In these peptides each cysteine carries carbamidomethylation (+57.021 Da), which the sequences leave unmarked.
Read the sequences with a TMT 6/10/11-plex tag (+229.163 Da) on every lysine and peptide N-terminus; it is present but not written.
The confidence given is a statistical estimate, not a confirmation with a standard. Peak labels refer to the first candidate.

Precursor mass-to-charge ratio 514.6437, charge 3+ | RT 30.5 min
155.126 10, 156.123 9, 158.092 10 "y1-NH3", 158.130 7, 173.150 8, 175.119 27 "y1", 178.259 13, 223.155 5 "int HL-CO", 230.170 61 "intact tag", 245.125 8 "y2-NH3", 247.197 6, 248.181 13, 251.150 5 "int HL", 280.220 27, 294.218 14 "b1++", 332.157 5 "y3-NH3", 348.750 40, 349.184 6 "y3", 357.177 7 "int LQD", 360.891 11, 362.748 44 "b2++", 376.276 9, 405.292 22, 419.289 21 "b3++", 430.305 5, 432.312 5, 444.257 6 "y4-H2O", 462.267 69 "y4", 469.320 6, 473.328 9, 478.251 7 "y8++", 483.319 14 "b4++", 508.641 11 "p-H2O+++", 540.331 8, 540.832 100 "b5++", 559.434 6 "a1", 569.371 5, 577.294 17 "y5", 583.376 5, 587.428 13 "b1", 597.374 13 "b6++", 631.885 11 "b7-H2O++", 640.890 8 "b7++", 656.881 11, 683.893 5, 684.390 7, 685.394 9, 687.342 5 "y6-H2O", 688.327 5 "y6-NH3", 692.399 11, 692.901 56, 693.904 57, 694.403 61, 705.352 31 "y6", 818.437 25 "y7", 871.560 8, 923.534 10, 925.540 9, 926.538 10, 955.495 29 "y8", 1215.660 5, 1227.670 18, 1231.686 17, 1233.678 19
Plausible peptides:
1. KHLQDLSSR	confident, 99%
Modified residues: only the fixed ones; Precursor mass error: +0.1 ppm; Intensity explained: 52%; Backbone bonds with an ion: 8 of 8; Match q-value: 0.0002; Precursor neutral mass: 1540.909 Da; Residues the ladder does not order: none

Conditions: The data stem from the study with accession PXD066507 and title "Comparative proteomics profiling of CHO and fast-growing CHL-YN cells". Sample: Cricetulus griseus. The protein sample was treated with trypsin for digestion. The instrument in this experiment was Orbitrap Fusion Lumos; ions were fragmented by HCD.